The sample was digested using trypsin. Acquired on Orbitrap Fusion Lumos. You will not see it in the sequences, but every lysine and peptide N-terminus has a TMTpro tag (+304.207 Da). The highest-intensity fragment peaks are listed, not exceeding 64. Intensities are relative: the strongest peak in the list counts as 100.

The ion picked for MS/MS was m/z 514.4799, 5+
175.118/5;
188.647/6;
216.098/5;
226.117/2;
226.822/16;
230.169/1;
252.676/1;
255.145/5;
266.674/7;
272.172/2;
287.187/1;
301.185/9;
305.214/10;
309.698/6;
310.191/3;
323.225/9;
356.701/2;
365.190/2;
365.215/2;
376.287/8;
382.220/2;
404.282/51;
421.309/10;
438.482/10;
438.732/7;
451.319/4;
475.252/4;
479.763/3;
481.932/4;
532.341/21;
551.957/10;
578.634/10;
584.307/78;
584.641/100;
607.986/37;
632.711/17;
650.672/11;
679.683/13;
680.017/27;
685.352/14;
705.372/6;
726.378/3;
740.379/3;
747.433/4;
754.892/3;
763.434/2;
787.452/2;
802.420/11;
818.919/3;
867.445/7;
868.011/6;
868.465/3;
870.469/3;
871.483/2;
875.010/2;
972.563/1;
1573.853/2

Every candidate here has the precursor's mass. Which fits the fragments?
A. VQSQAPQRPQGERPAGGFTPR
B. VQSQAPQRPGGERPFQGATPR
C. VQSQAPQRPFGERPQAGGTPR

Option: A; peptide: VQSQAPQRPQGERPAGGFTPR.

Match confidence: 0.99
Annotation: 175.12 y1, 272.17 y2, 705.37 y7, 802.42 y8, 479.76 y9^2+, 685.35 y13^2+, 551.96 y15^3+, 584.31 y16^3+, 607.99 y17^3+, 650.67 y18^3+, 679.68 y19^3+, 404.28 b1, 532.34 b2, 747.43 b4, 255.15 y2-17, 754.89 y14-17^2+, 818.92 y15-17^2+, 867.45 y16-17^2+, 376.29 a1, 216.10 internal QS, 226.12 internal PQ, 382.22 internal PQR, 305.21 intact tag, 584.64 y16^3+ 13C, 680.02 y19^3+ 13C